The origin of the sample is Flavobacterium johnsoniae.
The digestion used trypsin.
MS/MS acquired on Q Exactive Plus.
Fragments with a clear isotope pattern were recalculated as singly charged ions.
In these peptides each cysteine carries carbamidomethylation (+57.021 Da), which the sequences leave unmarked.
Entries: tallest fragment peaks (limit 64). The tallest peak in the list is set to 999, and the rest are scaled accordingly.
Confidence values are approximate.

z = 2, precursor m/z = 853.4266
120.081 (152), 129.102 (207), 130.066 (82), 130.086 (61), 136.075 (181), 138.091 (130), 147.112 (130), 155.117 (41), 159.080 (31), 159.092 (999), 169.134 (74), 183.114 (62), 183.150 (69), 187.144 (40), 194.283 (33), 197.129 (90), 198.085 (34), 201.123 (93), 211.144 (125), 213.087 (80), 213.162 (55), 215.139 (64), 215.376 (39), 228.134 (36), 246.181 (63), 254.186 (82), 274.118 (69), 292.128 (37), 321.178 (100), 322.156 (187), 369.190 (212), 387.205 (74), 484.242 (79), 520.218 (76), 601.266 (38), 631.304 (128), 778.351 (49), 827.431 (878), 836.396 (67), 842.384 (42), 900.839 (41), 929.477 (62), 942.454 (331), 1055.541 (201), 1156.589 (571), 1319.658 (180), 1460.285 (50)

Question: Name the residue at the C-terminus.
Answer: Lysine (K)

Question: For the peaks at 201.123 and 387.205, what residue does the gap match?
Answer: The step is 186.082; tryptophan (W) has residue mass 186.079 and matches it.

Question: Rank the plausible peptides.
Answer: LSWYTIDPVFYSSK 99%

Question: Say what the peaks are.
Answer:
imm F	120.081
y1-H2O	129.102
y1-NH3	130.086
imm Y	136.075
y1	147.112
imm W	159.092
internal-PV-CO	169.134
b2-H2O	183.114
internal-TI-CO	187.144
internal-PV	197.129
b2	201.123
internal-DP	213.087
internal-TI	215.139
internal-SW	274.118
y3	321.178
b3-H2O	369.190
b3	387.205
y4	484.242
y5	631.304
y7	827.431
y8	942.454
y9	1055.541
y10	1156.589
y11	1319.658

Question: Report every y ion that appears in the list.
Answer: y1, y3, y4, y5, y7, y8, y9, y10 and y11.